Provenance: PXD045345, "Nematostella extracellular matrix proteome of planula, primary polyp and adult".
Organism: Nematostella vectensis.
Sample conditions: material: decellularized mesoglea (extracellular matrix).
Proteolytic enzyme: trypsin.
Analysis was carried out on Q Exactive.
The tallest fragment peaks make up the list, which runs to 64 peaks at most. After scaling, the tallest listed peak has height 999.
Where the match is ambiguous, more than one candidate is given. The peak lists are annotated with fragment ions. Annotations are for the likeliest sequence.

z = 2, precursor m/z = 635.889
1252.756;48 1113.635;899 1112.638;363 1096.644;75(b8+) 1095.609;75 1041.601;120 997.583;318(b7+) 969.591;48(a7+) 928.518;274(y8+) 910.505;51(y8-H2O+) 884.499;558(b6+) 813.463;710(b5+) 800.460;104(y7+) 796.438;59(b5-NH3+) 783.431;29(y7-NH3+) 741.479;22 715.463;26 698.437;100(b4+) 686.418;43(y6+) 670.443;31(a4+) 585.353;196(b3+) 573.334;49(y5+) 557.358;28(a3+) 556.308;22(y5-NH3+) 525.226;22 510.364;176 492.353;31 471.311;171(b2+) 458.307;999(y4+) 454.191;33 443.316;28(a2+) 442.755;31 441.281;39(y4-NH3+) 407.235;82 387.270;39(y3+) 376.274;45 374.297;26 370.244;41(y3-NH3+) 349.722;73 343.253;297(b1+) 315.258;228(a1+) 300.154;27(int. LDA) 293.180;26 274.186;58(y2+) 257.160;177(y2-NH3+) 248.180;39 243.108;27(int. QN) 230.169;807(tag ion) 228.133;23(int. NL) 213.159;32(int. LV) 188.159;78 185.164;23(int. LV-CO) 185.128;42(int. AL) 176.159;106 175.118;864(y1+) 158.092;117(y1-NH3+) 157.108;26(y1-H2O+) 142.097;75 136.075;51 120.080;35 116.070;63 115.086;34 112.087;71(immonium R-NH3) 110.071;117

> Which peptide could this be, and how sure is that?
[TMT6plex]-IQNLDALVR
Estimated confidence: very high, 99%
Runners-up: n/a

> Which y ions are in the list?
y1, y2, y3, y4, y5, y6, y7 and y8.

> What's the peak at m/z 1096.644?
The peak at m/z 1096.644 is b8+: the first 8 residues (IQNLDALV), charge 1+.

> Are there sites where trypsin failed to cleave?
No missed cleavages.

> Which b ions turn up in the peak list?
b1, b2, b3, b4, b5, b6, b7 and b8.